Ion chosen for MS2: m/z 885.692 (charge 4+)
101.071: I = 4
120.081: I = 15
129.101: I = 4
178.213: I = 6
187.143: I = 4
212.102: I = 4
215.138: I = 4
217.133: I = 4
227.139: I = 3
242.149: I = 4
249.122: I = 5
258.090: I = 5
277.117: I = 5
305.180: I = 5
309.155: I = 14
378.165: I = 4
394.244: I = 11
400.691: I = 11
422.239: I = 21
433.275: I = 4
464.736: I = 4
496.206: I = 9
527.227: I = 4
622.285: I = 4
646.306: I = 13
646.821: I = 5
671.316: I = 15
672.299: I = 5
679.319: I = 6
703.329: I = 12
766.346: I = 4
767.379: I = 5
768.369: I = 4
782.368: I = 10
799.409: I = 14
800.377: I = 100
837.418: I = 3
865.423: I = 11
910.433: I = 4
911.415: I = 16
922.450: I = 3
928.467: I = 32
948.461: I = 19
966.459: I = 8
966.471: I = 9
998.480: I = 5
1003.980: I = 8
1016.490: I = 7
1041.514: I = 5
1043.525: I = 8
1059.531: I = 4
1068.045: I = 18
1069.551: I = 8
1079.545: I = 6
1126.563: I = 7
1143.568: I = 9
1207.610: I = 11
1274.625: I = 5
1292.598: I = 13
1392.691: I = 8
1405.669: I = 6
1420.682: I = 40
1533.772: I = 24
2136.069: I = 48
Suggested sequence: KLGEHAYPFTFEIPPNLPC[Carbamidomethyl]SVTLQPGPEDTGK
How sure: strong, 90%
Also possible: none found
PTMs: carbamidomethylation on C19
Monoisotopic mass: 3538.7443 Da
Matched intensity: 57%
Bonds covered: 9 of 31
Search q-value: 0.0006
Order not shown by the fragments: K1-Y7, P8-F9, T10-E12, P14-T22, L23-Q24, P27-D29, T30-K32
Peak annotations:
305.180,y3
646.306,y6
703.329,y7
800.377,y8
400.691,y8 2+
1041.514,y10
1003.980,y19 2+
799.409,b7
1043.525,b9
1420.682,b12
1533.772,b13
767.379,b13 2+
129.101,y1-H2O
910.433,y9-H2O
911.415,y9-NH3
782.368,b7-NH3
1126.563,b10-H2O
1274.625,b11-NH3
1392.691,a12
187.143,TL-CO internal
212.102,PN internal
215.138,TL internal
242.149,LQ internal
249.122,FT internal
258.090,PC[Carbamidomethyl] internal
277.117,FE internal
309.155,PPN internal
378.165,TFE internal
422.239,IPPN internal
622.285,PFTFE internal
679.319,PPNLPC[Carbamidomethyl] internal
101.071,Imm-Q
120.081,Imm-F

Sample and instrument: The digestion used trypsin. The instrument in this experiment was Orbitrap Fusion Lumos.